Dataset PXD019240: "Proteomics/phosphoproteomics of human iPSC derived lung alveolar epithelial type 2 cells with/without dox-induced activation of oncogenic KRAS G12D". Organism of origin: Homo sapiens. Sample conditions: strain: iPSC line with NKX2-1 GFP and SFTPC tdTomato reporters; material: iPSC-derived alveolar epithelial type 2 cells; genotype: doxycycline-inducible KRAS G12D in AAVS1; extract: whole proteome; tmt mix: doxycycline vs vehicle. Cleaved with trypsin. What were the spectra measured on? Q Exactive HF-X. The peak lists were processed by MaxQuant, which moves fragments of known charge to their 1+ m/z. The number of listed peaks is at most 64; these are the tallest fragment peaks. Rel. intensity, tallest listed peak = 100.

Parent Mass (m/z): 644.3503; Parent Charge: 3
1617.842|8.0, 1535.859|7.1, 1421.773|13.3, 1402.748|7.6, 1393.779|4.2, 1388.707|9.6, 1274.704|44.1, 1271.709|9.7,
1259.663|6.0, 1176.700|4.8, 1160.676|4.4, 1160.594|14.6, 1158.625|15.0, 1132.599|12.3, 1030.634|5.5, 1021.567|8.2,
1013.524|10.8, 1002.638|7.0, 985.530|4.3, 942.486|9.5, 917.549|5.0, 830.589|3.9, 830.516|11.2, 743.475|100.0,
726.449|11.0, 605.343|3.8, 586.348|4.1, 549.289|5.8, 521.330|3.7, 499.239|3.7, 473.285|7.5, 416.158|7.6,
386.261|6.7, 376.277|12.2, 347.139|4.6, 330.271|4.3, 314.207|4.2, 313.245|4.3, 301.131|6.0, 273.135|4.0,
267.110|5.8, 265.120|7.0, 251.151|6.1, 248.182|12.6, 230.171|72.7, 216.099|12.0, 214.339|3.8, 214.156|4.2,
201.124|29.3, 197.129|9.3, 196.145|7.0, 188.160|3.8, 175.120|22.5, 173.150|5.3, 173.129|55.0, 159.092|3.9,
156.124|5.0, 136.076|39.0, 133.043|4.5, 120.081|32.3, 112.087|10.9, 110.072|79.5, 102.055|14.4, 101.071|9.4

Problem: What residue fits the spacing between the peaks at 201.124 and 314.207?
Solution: The difference is 113.083, which corresponds to leucine or isoleucine (L/I), residue mass 113.084.

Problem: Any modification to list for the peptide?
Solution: Yes. Modification entry: a TMT 6/10/11-plex tag on K13.

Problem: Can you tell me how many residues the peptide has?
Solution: The peptide has 14 residues.

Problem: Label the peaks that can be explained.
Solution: 175.12 is y1; 743.48 is y4; 1021.57 is y6; 1158.63 is y7; 1271.71 is y8; 1402.75 is y9; 1617.84 is y11; 201.12 is b2; 314.21 is b3; 726.45 is y4-NH3; 173.13 is a2; 216.10 is int SQ; 251.15 is int LH; 273.14 is int HY-CO; 301.13 is int HY; 347.14 is int SQM; 416.16 is int HYD; 101.07 is Q immonium; 110.07 is H immonium; 112.09 is R-NH3 immonium; 136.08 is Y immonium; 230.17 is whole tag

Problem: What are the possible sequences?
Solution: SLLSQMLHYDPNK(tmt)R
P(correct): 0.99